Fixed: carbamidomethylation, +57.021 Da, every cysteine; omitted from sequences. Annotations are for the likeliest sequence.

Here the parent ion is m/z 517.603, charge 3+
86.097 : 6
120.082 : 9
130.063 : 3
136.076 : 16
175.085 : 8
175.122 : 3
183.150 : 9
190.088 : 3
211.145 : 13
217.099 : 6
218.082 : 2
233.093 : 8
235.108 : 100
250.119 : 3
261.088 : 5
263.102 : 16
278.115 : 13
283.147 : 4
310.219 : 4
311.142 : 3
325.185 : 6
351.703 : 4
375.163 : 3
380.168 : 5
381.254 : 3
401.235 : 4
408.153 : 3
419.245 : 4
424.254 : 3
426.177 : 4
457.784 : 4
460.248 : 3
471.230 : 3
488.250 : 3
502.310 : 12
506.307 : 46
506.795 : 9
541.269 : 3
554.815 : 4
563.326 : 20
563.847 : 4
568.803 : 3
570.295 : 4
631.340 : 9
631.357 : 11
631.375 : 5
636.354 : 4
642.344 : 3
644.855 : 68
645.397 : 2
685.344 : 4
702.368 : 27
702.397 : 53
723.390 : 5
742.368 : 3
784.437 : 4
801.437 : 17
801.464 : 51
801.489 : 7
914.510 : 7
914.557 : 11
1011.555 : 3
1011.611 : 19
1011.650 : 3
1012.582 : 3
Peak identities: {"y1": 175.122, "y4": 502.310, "y5": 631.357, "y6": 702.397, "y6(2+)": 351.703, "y7": 801.464, "y7(2+)": 401.235, "y8": 914.557, "y8(2+)": 457.784, "y9": 1011.611, "y9(2+)": 506.307, "y10(2+)": 563.326, "y11(2+)": 644.855, "b2": 263.102, "b3": 426.177, "y7-NH3": 784.437, "y10-NH3(2+)": 554.815, "y11-NH3(2+)": 636.354, "b3-H2O": 408.153, "a2": 235.108, "PL-CO internal": 183.150, "PL internal": 211.145, "YN-CO internal": 250.119, "YN internal": 278.115, "FY-CO internal": 283.147, "FY internal": 311.142, "PLVA internal": 381.254, "L/I immonium": 86.097, "F immonium": 120.082, "Y immonium": 136.076}
Putative peptide: DFYNPLVAEAQKR - firm
Backbone bonds with an ion: 9 of 12; Protein's organism: Homo sapiens; Residues the ladder does not order: D1-F2, A10-K12

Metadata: Sampled organism(s): Homo sapiens. The sample: material: induced pluripotent stem cells; strain: 32R1-P32. The peptides result from digestion with trypsin. MS/MS acquired on TripleTOF 5600.